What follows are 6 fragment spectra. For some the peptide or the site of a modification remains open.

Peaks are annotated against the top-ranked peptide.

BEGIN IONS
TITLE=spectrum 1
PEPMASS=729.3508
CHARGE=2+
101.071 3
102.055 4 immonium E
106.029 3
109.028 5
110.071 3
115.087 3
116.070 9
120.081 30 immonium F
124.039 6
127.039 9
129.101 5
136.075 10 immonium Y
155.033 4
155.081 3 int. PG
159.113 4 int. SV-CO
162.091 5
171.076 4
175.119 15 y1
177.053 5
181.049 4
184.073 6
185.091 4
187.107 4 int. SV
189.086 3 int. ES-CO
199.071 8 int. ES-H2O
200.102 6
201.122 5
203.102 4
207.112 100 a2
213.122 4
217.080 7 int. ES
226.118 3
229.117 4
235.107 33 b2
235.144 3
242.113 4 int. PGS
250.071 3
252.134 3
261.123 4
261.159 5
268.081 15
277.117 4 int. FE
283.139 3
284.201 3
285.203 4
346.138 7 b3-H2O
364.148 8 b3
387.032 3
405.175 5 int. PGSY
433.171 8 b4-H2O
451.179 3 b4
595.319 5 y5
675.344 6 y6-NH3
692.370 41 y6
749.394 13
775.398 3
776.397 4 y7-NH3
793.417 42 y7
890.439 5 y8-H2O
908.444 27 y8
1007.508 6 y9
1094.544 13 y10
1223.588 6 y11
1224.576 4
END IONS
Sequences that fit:
  SFESVDTPGSYIR: 99%
Modified residues: none
Residues the ladder does not order: S1-F2, G9-I12

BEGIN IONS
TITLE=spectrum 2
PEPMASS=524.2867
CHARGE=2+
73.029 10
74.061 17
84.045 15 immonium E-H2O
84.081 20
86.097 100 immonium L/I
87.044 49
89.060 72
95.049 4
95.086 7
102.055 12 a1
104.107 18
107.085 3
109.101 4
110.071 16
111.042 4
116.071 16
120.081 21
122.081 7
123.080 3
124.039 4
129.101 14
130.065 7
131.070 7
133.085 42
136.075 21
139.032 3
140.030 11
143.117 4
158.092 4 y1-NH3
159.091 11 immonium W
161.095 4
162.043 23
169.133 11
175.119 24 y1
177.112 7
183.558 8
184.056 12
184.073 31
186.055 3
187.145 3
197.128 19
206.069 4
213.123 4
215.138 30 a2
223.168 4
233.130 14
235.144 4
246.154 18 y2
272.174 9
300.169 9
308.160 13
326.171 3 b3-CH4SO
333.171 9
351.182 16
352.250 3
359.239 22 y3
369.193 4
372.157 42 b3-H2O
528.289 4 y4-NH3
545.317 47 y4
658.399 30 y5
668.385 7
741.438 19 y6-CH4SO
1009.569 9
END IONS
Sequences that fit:
  ELM[+15.9949]IWLAR: 99%
Modified residues: oxidation on M3
Residues the ladder does not order: E1-M3

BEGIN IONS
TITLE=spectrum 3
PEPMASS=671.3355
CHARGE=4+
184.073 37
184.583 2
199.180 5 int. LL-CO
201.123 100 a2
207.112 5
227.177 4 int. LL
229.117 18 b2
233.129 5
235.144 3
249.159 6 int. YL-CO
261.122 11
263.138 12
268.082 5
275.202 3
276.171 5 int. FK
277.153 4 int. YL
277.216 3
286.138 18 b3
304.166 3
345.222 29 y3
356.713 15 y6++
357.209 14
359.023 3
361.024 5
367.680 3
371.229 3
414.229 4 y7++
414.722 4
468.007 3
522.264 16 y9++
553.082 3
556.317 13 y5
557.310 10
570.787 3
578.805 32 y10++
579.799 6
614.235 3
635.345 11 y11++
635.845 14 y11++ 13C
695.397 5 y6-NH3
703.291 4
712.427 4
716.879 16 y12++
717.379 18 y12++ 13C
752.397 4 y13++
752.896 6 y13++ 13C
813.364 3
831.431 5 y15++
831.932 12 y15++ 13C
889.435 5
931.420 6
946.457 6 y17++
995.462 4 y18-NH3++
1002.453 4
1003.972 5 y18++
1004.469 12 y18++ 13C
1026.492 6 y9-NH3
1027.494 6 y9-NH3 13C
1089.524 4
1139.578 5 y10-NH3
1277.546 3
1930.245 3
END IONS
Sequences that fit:
  DIGLFKDDDGTAYLLSEDRPNGLR at M+2: 99%
Modified residues: none
Residues the ladder does not order: D1-I2, L4-K6, G10-T11, S16-E17, P20-N21, G22-R24

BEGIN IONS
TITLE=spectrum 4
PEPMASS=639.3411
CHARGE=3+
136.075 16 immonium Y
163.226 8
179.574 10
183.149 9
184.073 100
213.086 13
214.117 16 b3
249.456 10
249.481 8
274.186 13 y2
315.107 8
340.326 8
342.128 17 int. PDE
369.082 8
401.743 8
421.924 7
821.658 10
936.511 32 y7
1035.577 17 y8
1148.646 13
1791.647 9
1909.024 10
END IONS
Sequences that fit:
  GVGVNPDELVEYIKEVR: 90%
Modified residues: none
Residues the ladder does not order: G1-G3, V4-L9, E11-E15, V16-R17

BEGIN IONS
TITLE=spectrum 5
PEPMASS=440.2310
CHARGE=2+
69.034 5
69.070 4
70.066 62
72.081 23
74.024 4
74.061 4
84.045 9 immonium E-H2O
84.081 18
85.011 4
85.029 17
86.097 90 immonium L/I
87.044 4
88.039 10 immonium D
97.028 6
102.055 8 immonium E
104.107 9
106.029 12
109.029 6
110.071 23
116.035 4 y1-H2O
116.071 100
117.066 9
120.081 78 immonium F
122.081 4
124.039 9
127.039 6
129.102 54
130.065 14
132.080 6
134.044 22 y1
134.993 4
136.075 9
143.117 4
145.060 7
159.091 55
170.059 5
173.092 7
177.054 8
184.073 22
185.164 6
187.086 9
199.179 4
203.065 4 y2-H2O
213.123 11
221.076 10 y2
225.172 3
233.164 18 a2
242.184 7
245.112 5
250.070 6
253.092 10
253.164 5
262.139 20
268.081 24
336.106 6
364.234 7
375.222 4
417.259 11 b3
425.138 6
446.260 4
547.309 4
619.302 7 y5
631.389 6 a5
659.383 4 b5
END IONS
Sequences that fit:
  FIRIESD: 25%
  something else: 75%

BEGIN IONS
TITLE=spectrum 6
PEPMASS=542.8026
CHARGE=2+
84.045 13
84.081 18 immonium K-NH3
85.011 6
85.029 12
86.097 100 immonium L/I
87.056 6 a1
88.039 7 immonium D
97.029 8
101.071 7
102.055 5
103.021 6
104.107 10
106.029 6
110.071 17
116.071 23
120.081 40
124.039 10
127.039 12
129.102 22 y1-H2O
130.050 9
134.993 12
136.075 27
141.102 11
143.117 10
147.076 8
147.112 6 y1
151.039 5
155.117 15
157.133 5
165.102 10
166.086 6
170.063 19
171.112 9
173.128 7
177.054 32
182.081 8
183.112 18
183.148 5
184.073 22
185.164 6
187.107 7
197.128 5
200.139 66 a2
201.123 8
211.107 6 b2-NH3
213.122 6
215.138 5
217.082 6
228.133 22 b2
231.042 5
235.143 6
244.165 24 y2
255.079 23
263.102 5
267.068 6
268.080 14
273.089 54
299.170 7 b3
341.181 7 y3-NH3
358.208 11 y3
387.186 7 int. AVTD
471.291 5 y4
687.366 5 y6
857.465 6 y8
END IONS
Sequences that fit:
  NIAVTDINPK: 95%
Modified residues: none
Residues the ladder does not order: N1-I2, T5-D6

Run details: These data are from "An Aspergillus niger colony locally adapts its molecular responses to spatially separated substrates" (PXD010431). Biological source: Aspergillus niger. Experimental condition: extract: tryptic peptides. Digestion protease: trypsin. Acquisition was done on Q Exactive.